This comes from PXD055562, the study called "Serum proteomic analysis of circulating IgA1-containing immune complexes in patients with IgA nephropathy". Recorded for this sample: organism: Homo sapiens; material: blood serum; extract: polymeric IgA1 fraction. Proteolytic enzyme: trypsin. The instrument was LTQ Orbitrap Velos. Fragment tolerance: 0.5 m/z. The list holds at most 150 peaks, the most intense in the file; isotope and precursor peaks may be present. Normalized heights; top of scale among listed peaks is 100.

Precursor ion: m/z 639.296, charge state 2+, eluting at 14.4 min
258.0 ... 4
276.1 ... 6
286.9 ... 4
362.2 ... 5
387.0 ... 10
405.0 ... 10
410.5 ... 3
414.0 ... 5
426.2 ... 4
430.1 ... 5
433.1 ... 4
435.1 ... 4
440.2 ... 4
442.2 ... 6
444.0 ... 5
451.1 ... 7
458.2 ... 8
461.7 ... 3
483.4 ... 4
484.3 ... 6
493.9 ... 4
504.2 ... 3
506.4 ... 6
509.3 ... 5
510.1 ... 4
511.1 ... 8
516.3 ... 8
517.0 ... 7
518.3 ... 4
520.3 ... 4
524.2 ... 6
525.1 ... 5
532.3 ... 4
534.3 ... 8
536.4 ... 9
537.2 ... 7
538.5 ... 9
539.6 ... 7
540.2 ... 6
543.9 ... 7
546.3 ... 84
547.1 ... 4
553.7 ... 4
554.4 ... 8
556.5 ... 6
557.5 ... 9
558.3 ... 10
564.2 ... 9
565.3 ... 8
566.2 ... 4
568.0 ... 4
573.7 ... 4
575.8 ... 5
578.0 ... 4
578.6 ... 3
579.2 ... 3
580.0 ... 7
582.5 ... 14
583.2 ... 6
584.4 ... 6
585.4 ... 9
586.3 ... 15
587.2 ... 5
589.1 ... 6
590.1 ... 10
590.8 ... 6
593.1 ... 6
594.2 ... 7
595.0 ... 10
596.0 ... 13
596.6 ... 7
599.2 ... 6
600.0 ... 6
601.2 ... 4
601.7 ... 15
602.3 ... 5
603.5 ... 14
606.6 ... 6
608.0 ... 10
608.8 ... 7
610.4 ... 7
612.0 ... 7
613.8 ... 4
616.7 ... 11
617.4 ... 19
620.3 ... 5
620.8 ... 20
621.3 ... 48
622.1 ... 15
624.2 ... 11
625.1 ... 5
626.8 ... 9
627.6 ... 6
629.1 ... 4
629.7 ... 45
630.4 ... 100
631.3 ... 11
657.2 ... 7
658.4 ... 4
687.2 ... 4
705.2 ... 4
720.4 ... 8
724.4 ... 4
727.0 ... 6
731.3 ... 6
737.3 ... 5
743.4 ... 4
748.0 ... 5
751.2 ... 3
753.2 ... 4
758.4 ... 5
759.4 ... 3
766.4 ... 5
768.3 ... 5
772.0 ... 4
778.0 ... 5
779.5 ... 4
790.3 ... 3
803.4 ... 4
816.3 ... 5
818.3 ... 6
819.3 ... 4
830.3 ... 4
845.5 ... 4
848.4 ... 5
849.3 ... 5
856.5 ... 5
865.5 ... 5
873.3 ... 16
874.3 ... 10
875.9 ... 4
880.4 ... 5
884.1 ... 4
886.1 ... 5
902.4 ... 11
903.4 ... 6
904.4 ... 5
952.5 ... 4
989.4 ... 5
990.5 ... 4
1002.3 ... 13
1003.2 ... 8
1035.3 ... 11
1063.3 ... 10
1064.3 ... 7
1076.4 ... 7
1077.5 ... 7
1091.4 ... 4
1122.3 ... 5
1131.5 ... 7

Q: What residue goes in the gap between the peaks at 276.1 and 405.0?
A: Taking the difference yields 128.9, in agreement with glutamate (E), residue mass 129.0.

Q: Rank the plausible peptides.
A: ADAGDKVTDEEK (confidence 0.99)

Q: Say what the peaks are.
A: 276.1: y2, 387.0: y3-H2O, 405.0: y3, 430.1: b5, 546.3: y10^2, 558.3: b6, 621.3: y5, 630.4: prec-H2O^2, 657.2: b7, 848.4: y7, 873.3: b9, 874.3: b9 M+1, 1002.3: b10, 1003.2: b10 M+1, 1091.4: y10